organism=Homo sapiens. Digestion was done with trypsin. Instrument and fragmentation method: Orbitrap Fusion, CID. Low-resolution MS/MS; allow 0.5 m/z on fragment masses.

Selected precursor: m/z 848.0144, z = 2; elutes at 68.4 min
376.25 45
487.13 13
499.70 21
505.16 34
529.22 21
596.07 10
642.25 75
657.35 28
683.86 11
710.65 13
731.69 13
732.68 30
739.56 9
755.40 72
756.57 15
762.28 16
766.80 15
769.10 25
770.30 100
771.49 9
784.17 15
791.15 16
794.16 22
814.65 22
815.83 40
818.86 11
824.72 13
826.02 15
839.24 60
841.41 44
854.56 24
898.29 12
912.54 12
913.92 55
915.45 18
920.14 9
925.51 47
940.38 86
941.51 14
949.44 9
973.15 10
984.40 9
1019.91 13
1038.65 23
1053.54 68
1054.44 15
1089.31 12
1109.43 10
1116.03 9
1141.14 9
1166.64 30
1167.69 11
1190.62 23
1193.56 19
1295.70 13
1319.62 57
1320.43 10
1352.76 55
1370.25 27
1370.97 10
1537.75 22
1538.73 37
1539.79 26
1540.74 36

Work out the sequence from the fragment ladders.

With a charge of 2+, the precursor at m/z 848.0144 amounts to 1694.014 Da as a neutral molecule.

y ladder as read from the C-terminus, with water plus a proton (19.018) as the base:
y1 376.25: +357.23 = K(+229.16)
y2 505.16: +128.91 = E
y3 642.25: +137.09 = H
y4 755.40: +113.15 = L/I
y5 854.56: +99.16 = V
y6 925.51: +70.95 = A
y7 1038.65: +113.14 = L/I
y8 1166.64: +127.99 = Q
y9 1295.70: +129.06 = E
y10 1352.76: +57.06 = G
Between the last y ion and the whole peptide (MH+): 342.26 = L/I with the terminal +229.16

Reading from the N-terminal end, the b series starts at a proton (1.007):
b(n) 529.22: +528.21 = a gap that fits L/I + W, after taking off the terminal +229.16 (order open)
b(n) 657.35: +128.13 = Q
b(n) 770.30: +112.95 = L/I
b(n) 841.41: +71.11 = A
b(n) 940.38: +98.97 = V
b(n) 1053.54: +113.16 = L/I
b(n) 1190.62: +137.08 = H
b(n) 1319.62: +129.00 = E
Final b -> MH+ less water: 357.39 = K(+229.16)

The matching sequence is [TMT6plex]-LGEQIAVIHEK[TMT6plex], which has a calculated mass of 1694.013 Da. The mass differences alone cannot distinguish L from I.

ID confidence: 99%
Marked peaks: 376.25 = y1, 505.16 = y2, 642.25 = y3, 755.40 = y4, 854.56 = y5, 925.51 = y6, 1038.65 = y7, 1166.64 = y8, 1295.70 = y9, 1352.76 = y10, 529.22 = b3, 657.35 = b4, 770.30 = b5, 841.41 = b6, 940.38 = b7, 1053.54 = b8, 1190.62 = b9, 1319.62 = b10, 839.24 = precursor-H2O(2+), 756.57 = y4+i, 771.49 = b5+i, 941.51 = b7+i, 1054.44 = b8+i, 1167.69 = y8+i, 1320.43 = b10+i